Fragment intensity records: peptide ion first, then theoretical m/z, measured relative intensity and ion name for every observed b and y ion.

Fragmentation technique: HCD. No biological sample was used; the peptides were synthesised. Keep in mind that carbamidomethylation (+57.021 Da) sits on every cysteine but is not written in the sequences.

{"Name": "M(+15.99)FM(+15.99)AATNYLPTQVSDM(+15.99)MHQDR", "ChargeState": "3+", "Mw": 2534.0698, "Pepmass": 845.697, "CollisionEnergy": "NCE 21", "mz": [295.111,442.146,513.184,584.221,730.816,787.359,868.890,925.912,976.435,1011.954,1047.473,1120.990,1194.525,1460.626], "abundance": [730,380,171,194,575,190,160,209,603,484,540,999,125,236], "assignment": ["b2","b3","b4","b5","y12(2+)","y13(2+)","y14(2+)","y15(2+)","y16(2+)","y17(2+)","y18(2+)","y19(2+)","y20(2+)","y12"]}

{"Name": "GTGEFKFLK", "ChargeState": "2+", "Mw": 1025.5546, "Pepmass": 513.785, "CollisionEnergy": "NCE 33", "mz": [147.113,159.076,216.098,260.197,341.718,345.140,406.239,407.265,434.750,485.274,492.209,535.360,620.304,682.429,767.372,811.471,868.493,880.456,969.540], "abundance": [690,499,20,208,94,84,35,377,514,374,49,254,57,589,210,181,999,121,24], "assignment": ["y1","b2","b3","y2","y5(2+)","b4","y6(2+)","y3","y7(2+)","y8(2+)","b5","y4","b6","y5","b7","y6","y7","b8","y8"]}

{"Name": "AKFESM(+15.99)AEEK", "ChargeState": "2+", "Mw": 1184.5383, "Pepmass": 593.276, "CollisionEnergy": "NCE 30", "mz": [147.113,200.139,276.155,347.208,476.235,557.758,710.303,839.345,986.414,1039.440], "abundance": [984,439,78,73,154,268,148,307,999,174], "assignment": ["y1","b2","y2","b3","y4","y9(2+)","y6","y7","y8","b9"]}

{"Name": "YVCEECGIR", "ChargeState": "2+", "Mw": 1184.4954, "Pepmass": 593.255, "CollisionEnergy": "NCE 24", "mz": [175.119,263.139,288.203,345.224,423.170,462.189,505.255,511.723,552.212,634.298,681.255,763.340,841.286,898.307,923.371,1011.391,1022.439], "abundance": [50,305,6,39,96,525,76,106,18,116,14,214,5,5,999,12,54], "assignment": ["y1","b2","y2","y3","b3","y7(2+)","y4","y8(2+)","b4","y5","b5","y6","b6","b7","y7","b8","y8"]}

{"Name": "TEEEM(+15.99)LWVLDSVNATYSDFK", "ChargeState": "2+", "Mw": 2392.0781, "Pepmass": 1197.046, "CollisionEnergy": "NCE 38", "mz": [147.113,231.098,294.181,360.140,409.208,489.183,496.240,636.218,659.304,749.302,760.351,831.388,935.382,945.431,1044.500,1131.532,1246.559,1359.643,1458.711], "abundance": [266,972,999,559,296,536,792,216,959,102,766,514,184,699,98,447,334,371,271], "assignment": ["y1","b2","y2","b3","y3","b4","y4","b5","y5","b6","y6","y7","b7","y8","y9","y10","y11","y12","y13"]}

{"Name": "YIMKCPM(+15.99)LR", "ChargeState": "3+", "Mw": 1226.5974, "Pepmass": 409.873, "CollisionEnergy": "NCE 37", "mz": [175.119,266.649,277.155,288.203,346.665,410.712,435.238,476.232,532.291,692.322,820.417,951.457], "abundance": [461,61,46,200,45,136,76,27,999,685,179,30], "assignment": ["y1","y4(2+)","b2","y2","y5(2+)","y6(2+)","y3","y7(2+)","y4","y5","y6","y7"]}

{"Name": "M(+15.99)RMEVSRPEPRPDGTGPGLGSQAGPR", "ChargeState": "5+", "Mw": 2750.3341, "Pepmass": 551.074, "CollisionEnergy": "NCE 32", "mz": [136.589,165.100,175.119,200.619,264.648,272.172,308.164,329.193,336.675,393.217,400.230,453.718,462.564,470.254,502.244,508.262,528.289,533.257,552.264,564.227,566.766,583.627,604.954,615.321,635.313,637.305,656.312,672.342,693.342,694.007,697.023,713.014,741.869,742.025,784.711,799.382,842.448,983.965], "abundance": [4,8,69,9,21,42,26,269,11,5,443,28,6,7,9,10,171,72,39,17,79,40,256,112,204,26,999,228,22,210,29,227,14,54,25,12,17,9], "assignment": ["y2(2+)","y3(2+)","y1","y4(2+)","y5(2+)","y2","y6(2+)","y3","y7(2+)","y8(2+)","y4","b7(2+)","b11(3+)","y10(2+)","b8(2+)","y16(3+)","y5","b13(3+)","b14(3+)","b4","b9(2+)","y18(3+)","b16(3+)","y6","y14(2+)","b17(3+)","b18(3+)","y7","b11(2+)","b19(3+)","y21(3+)","b20(3+)","b12(2+)","b21(3+)","b22(3+)","b13(2+)","y9","b18(2+)"]}

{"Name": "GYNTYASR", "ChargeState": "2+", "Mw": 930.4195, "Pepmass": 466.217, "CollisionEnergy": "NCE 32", "mz": [175.119,221.092,262.151,333.188,335.135,436.183,496.251,597.299,711.342], "abundance": [350,264,179,421,90,109,763,544,999], "assignment": ["y1","b2","y2","y3","b3","b4","y4","y5","y6"]}

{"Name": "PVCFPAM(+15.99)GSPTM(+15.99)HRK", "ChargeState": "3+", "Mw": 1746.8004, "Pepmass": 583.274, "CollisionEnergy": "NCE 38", "mz": [147.113,197.128,303.214,357.159,393.208,440.273,504.228,574.271,587.308,622.797,672.317,688.356,696.332,785.409,872.441,929.462], "abundance": [633,939,103,954,346,178,801,275,348,600,579,209,291,999,175,486], "assignment": ["y1","b2","y2","b3","y6(2+)","y3","b4","y10(2+)","y4","y11(2+)","b6","y5","y12(2+)","y6","y7","y8"]}